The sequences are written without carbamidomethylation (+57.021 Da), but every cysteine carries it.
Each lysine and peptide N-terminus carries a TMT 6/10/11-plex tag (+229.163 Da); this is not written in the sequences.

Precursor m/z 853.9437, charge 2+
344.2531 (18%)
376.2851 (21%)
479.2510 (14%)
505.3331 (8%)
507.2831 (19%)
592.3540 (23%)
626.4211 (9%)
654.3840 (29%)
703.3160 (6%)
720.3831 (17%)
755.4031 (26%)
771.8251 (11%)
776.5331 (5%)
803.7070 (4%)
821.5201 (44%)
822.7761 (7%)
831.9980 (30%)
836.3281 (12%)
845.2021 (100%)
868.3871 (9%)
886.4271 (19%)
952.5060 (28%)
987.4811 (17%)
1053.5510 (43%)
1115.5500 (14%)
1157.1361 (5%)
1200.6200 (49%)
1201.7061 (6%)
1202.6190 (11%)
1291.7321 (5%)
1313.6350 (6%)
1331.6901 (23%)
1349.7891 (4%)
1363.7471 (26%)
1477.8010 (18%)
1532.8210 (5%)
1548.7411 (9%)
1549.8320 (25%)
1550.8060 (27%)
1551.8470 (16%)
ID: NYFTMTQSEK
Confidence in the match: confident
Modifications: only the fixed ones | Molecular formula: C70[13C]8H121N15[15N]2O23S | Theoretical neutral mass: 1705.8751 Da | Mass error: -1.3 ppm | Intensity explained: 36% | Cleavages seen: 8 of 9 | Source protein: Sulfotransferase 1B1 (Sult1b1, P52847) | Organism: Rattus norvegicus | Measured neutral mass: 1705.873 Da | Residues the ladder does not order: N1-Y2
Peaks accounted for:
376.2851: y(1)
505.3331: y(2)
507.2831: b(2)
592.3540: y(3)
755.4031: b(4)
886.4271: b(5)
952.5060: y(6)
987.4811: b(6)
1053.5510: y(7)
1115.5500: b(7)
1200.6200: y(8)
1313.6350: b(9)-18

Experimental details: This one is from Rattus norvegicus. The sample: strain: Han Wistar (RjHan:WI); time: 12 weeks on diet; diet: CDAA and CSAA animals mixed in one TMT plex. The peptides come from proteins digested with trypsin. Fragmentation: CID; instrument: Orbitrap Fusion Lumos.